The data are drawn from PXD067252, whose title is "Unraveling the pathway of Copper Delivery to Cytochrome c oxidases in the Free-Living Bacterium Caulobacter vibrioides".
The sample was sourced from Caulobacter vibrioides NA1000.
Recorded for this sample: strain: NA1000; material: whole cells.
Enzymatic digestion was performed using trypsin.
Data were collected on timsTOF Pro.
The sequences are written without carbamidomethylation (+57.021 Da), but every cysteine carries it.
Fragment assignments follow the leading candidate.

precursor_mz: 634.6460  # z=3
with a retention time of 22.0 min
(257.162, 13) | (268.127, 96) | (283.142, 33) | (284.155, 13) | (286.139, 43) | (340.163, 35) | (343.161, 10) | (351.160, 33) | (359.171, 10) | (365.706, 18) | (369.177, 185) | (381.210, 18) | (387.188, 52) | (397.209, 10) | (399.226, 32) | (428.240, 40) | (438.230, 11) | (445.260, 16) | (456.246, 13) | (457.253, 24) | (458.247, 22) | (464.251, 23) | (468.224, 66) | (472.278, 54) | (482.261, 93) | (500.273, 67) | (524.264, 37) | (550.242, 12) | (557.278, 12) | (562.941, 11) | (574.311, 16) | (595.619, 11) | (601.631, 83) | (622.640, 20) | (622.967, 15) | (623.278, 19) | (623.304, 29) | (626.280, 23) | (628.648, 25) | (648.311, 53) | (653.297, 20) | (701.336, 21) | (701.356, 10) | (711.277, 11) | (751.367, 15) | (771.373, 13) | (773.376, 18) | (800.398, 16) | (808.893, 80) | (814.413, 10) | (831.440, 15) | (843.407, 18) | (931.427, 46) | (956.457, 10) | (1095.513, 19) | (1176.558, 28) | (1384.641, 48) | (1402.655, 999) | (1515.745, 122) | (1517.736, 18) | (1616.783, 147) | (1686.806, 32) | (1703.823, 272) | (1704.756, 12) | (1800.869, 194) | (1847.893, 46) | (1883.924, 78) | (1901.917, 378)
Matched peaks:
445.260	y4
574.311	y5 +E
365.706	y7++ +GV
831.440	y8 +T
524.264	y10++ +SE
1176.558	y11 +E
653.297	y12++ +E
1402.655	y13 +P
1515.745	y14 +I
1616.783	y15 +T
808.893	y15++
1703.823	y16 +S
1800.869	y17 +P
286.139	b3 +TPS
387.188	b4 +T
500.273	b5 +I
428.240	y4-NH3
557.278	y5-NH3
814.413	y8-NH3
1384.641	y13-H2O
800.398	y15-NH3++
1686.806	y16-NH3
843.407	y16-H2O++
268.127	b3-H2O
369.177	b4-H2O
482.261	b5-H2O
472.278	a5
628.648	precursor-H2O+++
1901.917	precursor
343.161	int. GVEG
399.226	int. PSTI
Proposed peptide: TPSTIPEESETGVEGGRR
Estimated confidence: 0.99
Modifications: none
Chemical formula: C77H128N24O32
Monoisotopic mass: 1900.9126 Da
Precursor error: +1.9 ppm
Cleavages seen: 12 of 17
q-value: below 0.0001
Protein: LacI-family transcriptional regulator (CCNA_01556, A0A0H3C7Q7)
Protein's organism: Caulobacter vibrioides
Measured neutral mass: 1900.916 Da